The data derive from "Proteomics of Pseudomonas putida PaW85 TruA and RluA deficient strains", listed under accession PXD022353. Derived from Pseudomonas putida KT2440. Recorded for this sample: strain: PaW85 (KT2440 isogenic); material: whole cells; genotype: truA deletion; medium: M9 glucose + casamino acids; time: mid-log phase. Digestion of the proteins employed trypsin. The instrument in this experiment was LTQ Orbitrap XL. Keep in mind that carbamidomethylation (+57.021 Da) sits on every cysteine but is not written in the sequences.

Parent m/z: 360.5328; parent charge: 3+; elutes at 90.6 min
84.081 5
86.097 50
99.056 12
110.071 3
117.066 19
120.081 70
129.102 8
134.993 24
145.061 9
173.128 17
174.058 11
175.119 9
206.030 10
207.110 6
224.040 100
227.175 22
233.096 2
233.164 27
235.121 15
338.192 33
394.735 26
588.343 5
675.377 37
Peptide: GSFLSGDKLR [0.99]
Elemental formula: C47H78N14O15; Calculated mass: 1078.5771 Da; Mass error: -0.5 ppm; Intensity explained: 51%; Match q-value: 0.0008; Residues the ladder does not order: G1-S2, G6-L9
Fragment assignments: 84.081 is immonium K-17; 86.097 is immonium L/I; 117.066 is a2; 120.081 is immonium F; 145.061 is b2; 175.119 is y1; 338.192 is y6(2+); 394.735 is y7(2+); 588.343 is y5; 675.377 is y6